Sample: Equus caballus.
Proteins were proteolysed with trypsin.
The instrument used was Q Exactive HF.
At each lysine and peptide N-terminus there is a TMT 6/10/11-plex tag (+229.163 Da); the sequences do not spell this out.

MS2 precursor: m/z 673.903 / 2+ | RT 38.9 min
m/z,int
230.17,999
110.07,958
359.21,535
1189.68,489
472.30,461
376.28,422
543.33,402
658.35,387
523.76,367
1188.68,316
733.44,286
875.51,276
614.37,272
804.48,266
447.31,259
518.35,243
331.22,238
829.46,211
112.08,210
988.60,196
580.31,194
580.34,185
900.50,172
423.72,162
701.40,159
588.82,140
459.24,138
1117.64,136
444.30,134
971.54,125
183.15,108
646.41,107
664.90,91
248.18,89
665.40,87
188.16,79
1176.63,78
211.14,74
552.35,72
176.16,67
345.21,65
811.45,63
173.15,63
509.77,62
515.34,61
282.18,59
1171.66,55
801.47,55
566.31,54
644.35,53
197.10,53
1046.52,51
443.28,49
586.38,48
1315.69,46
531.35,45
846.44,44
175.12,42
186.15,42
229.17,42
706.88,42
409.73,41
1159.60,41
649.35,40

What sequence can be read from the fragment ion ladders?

The uncharged mass of the precursor at m/z 673.903 (2+) is 1345.791 Da.

The y series is read from the C-terminus and starts from water plus a proton (19.018):
y1 376.28: +357.26 = K(+229.16)
y2 447.31: +71.03 = A
y3 518.35: +71.04 = A
y4 646.41: +128.06 = Q
y5 733.44: +87.03 = S
y6 804.48: +71.04 = A
y7 875.51: +71.03 = A
y8 988.60: +113.09 = L/I
Delta (MH+ - last y): 358.20 = E with the terminal +229.16

b ions in order from the N-terminus, measured from a proton (1.007):
b1 359.21: +358.20 = E with the terminal +229.16
b2 472.30: +113.09 = L/I
b3 543.33: +71.03 = A
b4 614.37: +71.04 = A
b5 701.40: +87.03 = S
b6 829.46: +128.06 = Q
b7 900.50: +71.04 = A
b8 971.54: +71.04 = A
Last b ion to whole peptide (MH+, less water): 357.25 = K(+229.16)

ELAASQAAK matches; calculated mass 1345.797 Da. The masses do not tell L from I, so that choice is not read from the ladders.

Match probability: 99%
Labelled peaks:
* 230.17 = cleaved tag
* 359.21 = b1
* 472.30 = b2
* 376.28 = y1
* 543.33 = b3
* 733.44 = y5
* 875.51 = y7
* 614.37 = b4
* 804.48 = y6
* 447.31 = y2
* 518.35 = y3
* 331.22 = a1
* 829.46 = b6
* 988.60 = y8
* 900.50 = b7
* 701.40 = b5
* 444.30 = a2
* 971.54 = b8
* 646.41 = y4
* 664.90 = precursor-H2O²⁺
* 665.40 = precursor-NH3²⁺
* 811.45 = b6-H2O
* 515.34 = a3
* 801.47 = a6
* 586.38 = a4